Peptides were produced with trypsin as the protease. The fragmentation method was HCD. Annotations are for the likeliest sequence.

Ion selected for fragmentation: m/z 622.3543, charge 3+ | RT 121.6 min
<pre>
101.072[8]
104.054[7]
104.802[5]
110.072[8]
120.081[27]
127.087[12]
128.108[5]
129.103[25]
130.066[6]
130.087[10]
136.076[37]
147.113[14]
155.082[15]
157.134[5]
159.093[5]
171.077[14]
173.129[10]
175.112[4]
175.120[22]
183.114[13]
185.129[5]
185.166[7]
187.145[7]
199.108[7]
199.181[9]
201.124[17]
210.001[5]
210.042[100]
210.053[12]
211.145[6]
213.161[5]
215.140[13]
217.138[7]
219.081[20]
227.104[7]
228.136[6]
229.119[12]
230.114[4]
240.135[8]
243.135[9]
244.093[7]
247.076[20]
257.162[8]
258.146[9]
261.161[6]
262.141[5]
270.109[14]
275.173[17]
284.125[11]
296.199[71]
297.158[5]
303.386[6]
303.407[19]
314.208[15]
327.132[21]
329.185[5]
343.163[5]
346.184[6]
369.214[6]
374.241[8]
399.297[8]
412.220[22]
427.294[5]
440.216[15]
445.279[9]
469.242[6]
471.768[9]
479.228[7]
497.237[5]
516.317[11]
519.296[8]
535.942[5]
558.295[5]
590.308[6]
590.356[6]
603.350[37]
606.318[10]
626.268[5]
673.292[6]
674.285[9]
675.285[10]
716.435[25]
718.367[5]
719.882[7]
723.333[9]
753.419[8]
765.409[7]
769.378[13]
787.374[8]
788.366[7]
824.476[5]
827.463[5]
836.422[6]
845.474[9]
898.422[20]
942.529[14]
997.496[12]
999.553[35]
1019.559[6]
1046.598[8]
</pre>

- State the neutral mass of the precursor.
  Computed: 1864.041 Da. Method: (m/z − 1.00728) × 3.

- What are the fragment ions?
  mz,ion
101.072,immonium Q
129.103,y1-H2O
130.087,y1-NH3
147.113,y1
173.129,a2
183.114,b2-H2O
201.124,b2
228.136,int. GIG
230.114,int. SAA
257.162,y2-H2O
258.146,y2-NH3
270.109,int. PGD
275.173,y2
284.125,int. GPE
296.199,b3-H2O
314.208,b3
327.132,int. PGDG
329.185,int. SAAV
343.163,int. GDGI
374.241,y3
399.297,a4
427.294,b4
440.216,int. PGDGI
445.279,y4
471.768,y9^2+
497.237,int. PGDGIG
516.317,y5
603.350,y6
716.435,y7
719.882,y15^2+
753.419,b8
827.463,y8-H2O
845.474,y8
942.529,y9
999.553,y10

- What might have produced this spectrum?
  VTLIPGDGIGPEISAAVQK
Estimated confidence: confident, 99%

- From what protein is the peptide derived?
  Probable isocitrate dehydrogenase [NAD] subunit alpha, mitochondrial (Idh3a, Q9VWH4), residues 50 to 68.

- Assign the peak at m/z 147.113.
  m/z 147.113 represents y1, namely the last residue (K), charge 1+.